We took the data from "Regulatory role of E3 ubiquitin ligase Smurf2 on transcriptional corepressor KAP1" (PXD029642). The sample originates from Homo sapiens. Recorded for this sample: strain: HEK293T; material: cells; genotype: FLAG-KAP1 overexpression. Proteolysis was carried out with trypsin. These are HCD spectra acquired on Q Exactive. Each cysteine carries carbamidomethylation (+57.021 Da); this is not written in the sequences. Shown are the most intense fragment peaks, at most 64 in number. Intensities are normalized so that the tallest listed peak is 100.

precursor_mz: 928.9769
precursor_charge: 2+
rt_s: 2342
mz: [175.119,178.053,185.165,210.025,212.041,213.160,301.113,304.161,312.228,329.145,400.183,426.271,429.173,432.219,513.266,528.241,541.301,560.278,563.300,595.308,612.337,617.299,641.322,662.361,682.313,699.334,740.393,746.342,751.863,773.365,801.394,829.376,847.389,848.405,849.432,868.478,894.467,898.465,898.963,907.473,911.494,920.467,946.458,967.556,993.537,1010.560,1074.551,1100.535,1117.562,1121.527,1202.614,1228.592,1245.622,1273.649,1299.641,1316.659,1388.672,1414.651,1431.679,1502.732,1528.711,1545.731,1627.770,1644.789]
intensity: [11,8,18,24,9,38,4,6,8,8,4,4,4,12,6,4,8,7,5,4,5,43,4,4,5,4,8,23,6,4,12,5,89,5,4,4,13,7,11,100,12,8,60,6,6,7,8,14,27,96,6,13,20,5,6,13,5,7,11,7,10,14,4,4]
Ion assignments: 175.119 = y1, 185.165 = a2, 213.160 = b2, 301.113 = NDA internal, 304.161 = y2, 312.228 = b3, 329.145 = VND internal, 400.183 = VNDA internal, 426.271 = b4, 429.173 = NDAQ internal, 432.219 = y3, 541.301 = b5, 560.278 = y4, 595.308 = b6-NH3, 612.337 = b6, 617.299 = y5, 740.393 = b7, 746.342 = y6, 773.365 = y13^2, 829.376 = y7-H2O, 847.389 = y7, 894.467 = b8-NH3, 911.494 = b8, 920.467 = prec-NH3^2, 946.458 = y8, 993.537 = b9-NH3, 1010.560 = b9, 1100.535 = y9-NH3, 1117.562 = y9, 1228.592 = y10-NH3, 1245.622 = y10, 1316.659 = y11, 1414.651 = y12-NH3, 1431.679 = y12, 1545.731 = y13, 1627.770 = y14-NH3, 1644.789 = y14
Best hit: VLVNDAQK(carb)VTEGQQER
How sure: 90%
Chemical formula: C76H129N25O29
Calculated monoisotopic mass: 1855.9388 Da
Precursor error: +0.2 ppm
Matched intensity: 60%
Protein: Transcription intermediary factor 1-beta (TRIM28, Q13263)
Protein's organism: Homo sapiens
Measured neutral mass: 1855.939 Da
Stretches of unproven order: V1-L2